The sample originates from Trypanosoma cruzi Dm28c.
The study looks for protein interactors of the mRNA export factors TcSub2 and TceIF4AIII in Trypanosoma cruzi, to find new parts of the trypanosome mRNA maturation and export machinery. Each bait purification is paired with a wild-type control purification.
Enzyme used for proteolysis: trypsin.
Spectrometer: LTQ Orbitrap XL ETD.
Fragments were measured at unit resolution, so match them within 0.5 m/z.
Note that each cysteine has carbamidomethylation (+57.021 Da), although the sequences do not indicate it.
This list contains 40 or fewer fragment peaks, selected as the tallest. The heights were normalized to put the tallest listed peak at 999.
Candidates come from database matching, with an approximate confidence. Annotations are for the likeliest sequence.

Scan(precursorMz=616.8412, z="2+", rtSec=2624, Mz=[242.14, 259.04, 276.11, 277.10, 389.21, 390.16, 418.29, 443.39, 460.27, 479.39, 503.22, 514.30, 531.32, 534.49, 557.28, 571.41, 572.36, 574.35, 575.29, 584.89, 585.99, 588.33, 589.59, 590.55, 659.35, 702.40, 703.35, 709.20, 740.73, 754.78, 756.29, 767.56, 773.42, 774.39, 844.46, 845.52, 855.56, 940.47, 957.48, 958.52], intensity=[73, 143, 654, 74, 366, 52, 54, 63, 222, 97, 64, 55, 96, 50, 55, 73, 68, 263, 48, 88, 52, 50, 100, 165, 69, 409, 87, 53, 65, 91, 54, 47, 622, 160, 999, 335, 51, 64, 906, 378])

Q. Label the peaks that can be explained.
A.
| m/z | ion |
|---|---|
| 574.35 | y5 |
| 702.40 | y6 +Q |
| 773.42 | y7 +A |
| 844.46 | y8 +A |
| 479.39 | y9++ +I |
| 531.32 | b5 |
| 659.35 | b6 +Q |
| 557.28 | y5-NH3 |
| 514.30 | b5-NH3 |
| 503.22 | a5 |
| 259.04 | b2-NH3 or y2-NH3 |
| 276.11 | b2 or y2 |
| 389.21 | y3 or b3 |
| 460.27 | b4 or y4 |
| 957.48 | y9 or b9 |
| 575.29 | y5 isotope |
| 703.35 | y6 isotope |
| 774.39 | y7 isotope |
| 845.52 | y8 isotope |

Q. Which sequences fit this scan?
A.
* FQIAAQNAITR (99%)

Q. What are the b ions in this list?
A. b5 and b6.